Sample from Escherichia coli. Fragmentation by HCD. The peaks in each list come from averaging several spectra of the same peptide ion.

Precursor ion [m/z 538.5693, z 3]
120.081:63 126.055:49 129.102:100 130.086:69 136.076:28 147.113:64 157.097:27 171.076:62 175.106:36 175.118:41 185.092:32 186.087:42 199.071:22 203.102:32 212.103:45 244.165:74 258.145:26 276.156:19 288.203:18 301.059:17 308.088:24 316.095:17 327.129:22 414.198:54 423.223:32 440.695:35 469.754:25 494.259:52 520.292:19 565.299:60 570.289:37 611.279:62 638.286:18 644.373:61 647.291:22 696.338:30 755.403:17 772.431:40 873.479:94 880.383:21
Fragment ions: y1 +K at 147.113, y2 +E at 276.156, y3 +F at 423.223, y4 +A at 494.259, y5 +A at 565.299, y6 +M at 696.338, y1-18 at 129.102, y1-17 at 130.086, y2-18 at 258.145, b2-17 at 199.071, imm(F) at 120.081
Hits:
1) QSPNTMS[Carbamidomethyl]DMAAFEK (prob. 90%)
Chemical formula: C66H104N18O25S2
Matched intensity: 33%
From protein: Cytochrome bo(3) ubiquinol oxidase subunit 2 (cyoA, P0ABJ1)
Residues: 240-253
Order not fixed by the main ion series: Q1-D8